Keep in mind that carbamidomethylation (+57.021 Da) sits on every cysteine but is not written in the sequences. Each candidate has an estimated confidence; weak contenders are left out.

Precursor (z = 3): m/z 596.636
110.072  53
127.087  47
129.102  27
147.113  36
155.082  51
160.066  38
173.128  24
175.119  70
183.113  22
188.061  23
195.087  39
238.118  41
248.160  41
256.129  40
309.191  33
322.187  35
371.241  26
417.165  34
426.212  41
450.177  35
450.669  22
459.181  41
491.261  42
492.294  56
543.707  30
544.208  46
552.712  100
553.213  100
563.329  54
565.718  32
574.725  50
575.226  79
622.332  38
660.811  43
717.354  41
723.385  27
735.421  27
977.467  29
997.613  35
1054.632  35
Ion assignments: 127.087 a2 | 129.102 y1-18 | 147.113 y1 | 155.082 b2 | 238.118 b3-18 | 248.160 y2 | 256.129 b3 | 491.261 y4 | 660.811 y11^2+ | 717.354 y12^2+ | 977.467 y7
Match: GPTVLGGTQDEK[GG]GWTK
Match probability: 99%
PTMs: a diglycine remnant of ubiquitin on K12
Elemental formula: C77H122N22O27
Share of listed intensity explained: 26%
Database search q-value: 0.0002
Taxon: Phaffia rhodozyma
Observed mass: 1786.886 Da
Stretches of unproven order: G1-P2, G6-Q9, D10-K12, G13-W14

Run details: The material is from Phaffia rhodozyma. Recorded for this sample: strain: CBS 6938; genotype: wild type; material: cells; time: 12 h culture; extract: K-ε-GG ubiquitin remnant peptide enrichment. Digested with trypsin. How were the spectra acquired? On Q Exactive HF-X, using HCD.